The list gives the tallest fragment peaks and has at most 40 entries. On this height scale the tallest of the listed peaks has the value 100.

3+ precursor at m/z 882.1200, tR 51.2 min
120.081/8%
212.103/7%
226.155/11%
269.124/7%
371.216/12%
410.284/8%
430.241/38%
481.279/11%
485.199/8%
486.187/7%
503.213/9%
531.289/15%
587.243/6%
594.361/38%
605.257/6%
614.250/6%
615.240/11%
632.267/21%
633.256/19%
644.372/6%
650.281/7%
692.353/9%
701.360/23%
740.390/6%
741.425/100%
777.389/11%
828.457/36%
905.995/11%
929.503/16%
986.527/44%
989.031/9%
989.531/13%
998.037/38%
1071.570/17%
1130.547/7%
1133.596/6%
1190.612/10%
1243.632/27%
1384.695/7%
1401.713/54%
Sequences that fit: {"GTENTFPSPKAIPNGFGTSPLTPSAR": "99%"}
Modified residues: none; Formula: C117H182N32O38; Error: +3.4 ppm; Protein match: Nuclear distribution protein nudE-like 1 (NDEL1, Q9GZM8); Measured neutral mass: 2643.338 Da; Order not shown by the fragments: G1-T5, P7-S8, P9-A11, P13-N14, P23-R26
Peak labels: 430.241 [y4] | 531.289 [y5] | 644.372 [y6] | 741.425 [y7] | 371.216 [y7++] | 828.457 [y8] | 929.503 [y9] | 986.527 [y10] | 1133.596 [y11] | 1190.612 [y12] | 1401.713 [y14] | 701.360 [y14++] | 905.995 [y18++] | 998.037 [y20++] | 1071.570 [y21++] | 503.213 [b5] | 650.281 [b6] | 1130.547 [b11] | 1243.632 [b12] | 1384.695 [y14-NH3] | 692.353 [y14-H2O++] | 989.031 [y20-H2O++] | 989.531 [y20-NH3++] | 485.199 [b5-H2O] | 486.187 [b5-NH3] | 632.267 [b6-H2O] | 633.256 [b6-NH3] | 212.103 [PN internal] | 226.155 [PK internal] | 269.124 [PNG internal] | 481.279 [PSPKA internal] | 594.361 [PSPKAI internal] | 120.081 [Imm-F]

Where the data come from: The sample was sourced from Homo sapiens. Enzyme: trypsin. MS2 fragmentation method: HCD.